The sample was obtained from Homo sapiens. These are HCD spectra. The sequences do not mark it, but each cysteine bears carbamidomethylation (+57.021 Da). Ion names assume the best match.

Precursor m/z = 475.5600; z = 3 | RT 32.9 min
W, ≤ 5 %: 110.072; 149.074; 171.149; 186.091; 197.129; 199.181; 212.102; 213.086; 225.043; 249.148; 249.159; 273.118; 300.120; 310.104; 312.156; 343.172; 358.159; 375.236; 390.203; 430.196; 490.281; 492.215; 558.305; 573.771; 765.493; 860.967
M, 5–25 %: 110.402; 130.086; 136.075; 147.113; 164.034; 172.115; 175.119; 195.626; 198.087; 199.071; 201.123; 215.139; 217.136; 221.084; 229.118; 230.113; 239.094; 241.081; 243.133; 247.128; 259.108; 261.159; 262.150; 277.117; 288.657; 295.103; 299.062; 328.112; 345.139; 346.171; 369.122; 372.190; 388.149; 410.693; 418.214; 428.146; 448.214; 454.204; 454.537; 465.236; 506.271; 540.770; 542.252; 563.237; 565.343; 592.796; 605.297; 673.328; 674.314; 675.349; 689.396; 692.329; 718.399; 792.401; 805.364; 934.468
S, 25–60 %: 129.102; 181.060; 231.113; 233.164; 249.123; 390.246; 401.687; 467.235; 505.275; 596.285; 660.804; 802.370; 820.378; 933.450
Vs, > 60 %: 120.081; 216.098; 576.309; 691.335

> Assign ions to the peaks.
390.25 y3+ +RKS; 195.63 y3++; 505.28 y4+ +D; 576.31 y5+ +A; 288.66 y5++; 691.34 y6+ +D; 346.17 y6++; 820.38 y7+ +E; 410.69 y7++; 467.24 y8++ +L; 540.77 y9++ +F; 216.10 b2+ +SQ; 345.14 b3+ +E; 605.30 b5+ +FL; 558.31 y5-H2O+; 673.33 y6-H2O+; 674.31 y6-NH3+; 802.37 y7-H2O+; 401.69 y7-H2O++; 596.29 y10-H2O++; 660.80 y11-NH3++; 198.09 b2-H2O+; 199.07 b2-NH3+; 328.11 b3-NH3+; 215.14 internal-LE-CO; 233.16 internal-FL-CO; 243.13 internal-LE; 249.12 internal-EF-CO; 259.11 internal-EF-H2O; 261.16 internal-FL; 277.12 internal-EF; 343.17 internal-ADR; 358.16 internal-LED; 372.19 internal-EFL-H2O; 390.20 internal-EFL; 120.08 imm(F)

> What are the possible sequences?
SQEFLEDADRKS [firm]

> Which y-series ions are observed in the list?
y3, y4, y5, y6, y7, y8 and y9.